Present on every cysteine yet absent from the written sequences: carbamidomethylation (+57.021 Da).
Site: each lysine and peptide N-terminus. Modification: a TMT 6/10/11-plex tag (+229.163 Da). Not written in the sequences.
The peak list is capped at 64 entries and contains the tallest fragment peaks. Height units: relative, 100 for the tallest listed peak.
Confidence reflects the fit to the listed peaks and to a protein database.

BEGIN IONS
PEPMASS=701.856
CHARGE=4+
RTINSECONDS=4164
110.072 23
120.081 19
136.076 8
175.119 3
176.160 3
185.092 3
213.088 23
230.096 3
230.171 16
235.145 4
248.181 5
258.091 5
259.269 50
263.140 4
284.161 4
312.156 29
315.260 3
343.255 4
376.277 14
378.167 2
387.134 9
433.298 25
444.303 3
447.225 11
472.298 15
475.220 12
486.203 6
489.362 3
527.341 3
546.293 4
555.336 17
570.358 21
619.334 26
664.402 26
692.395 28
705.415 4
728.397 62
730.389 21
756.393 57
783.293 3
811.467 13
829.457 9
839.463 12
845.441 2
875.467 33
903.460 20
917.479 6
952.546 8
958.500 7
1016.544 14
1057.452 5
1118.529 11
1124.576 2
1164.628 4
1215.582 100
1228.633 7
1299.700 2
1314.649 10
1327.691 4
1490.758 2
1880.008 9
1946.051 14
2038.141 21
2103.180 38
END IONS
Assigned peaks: 376.277 y1 +K, 433.298 y2 +G, 570.358 y3 +H, 730.389 y4 +C, 829.457 y5 +V, 958.500 y6 +E, 1118.529 y7 +C, 1215.582 y8 +P, 1314.649 y9 +V, 343.255 b1 +I, 472.298 b2 +E, 619.334 b3 +M[Oxidation], 756.393 b4 +H, 903.460 b5 +F, 1016.544 b6 +L, 1228.633 b8 +PD, 1327.691 b9 +V, 1490.758 b10 +Y, 555.336 b3-CH4SO, 692.395 b4-CH4SO, 839.463 b5-CH4SO, 952.546 b6-CH4SO, 1164.628 b8-CH4SO, 315.260 a1, 444.303 a2, 728.397 a4, 875.467 a5, 1299.700 a9, 185.092 int PD-CO, 213.088 int PD, 230.096 int PC-CO, 235.145 int VY-CO, 258.091 int PC, 263.140 int VY, 312.156 int PDV, 378.167 int DVY, 387.134 int PCE, 475.220 int PDVY, 486.203 int VPCE, 783.293 int PCEVCH, 110.072 imm H, 120.081 imm F, 136.076 imm Y, 230.171 cleaved tag
First choice: IEM[Oxidation]HFLPDVYVPCEVCHGK
P(correct): 99%
Other candidates: -
Modifications: oxidation on M3
Intensity explained: 76%
From protein: UvrABC system protein A (uvrA, O34863)
Measured neutral mass: 2803.395 Da
Residues the ladder does not order: P7-D8

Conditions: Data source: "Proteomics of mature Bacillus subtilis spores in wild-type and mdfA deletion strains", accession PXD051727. Material from Bacillus subtilis PY79 was analysed. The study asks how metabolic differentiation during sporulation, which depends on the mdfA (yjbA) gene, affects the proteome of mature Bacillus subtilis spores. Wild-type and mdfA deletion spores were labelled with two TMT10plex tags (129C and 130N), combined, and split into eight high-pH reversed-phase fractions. Sample details: strain: PY79; material: mature spores; extract: high pH reversed-phase peptide fraction; fraction: 4. Enzyme used for proteolysis: trypsin. The instrument used was Orbitrap Fusion.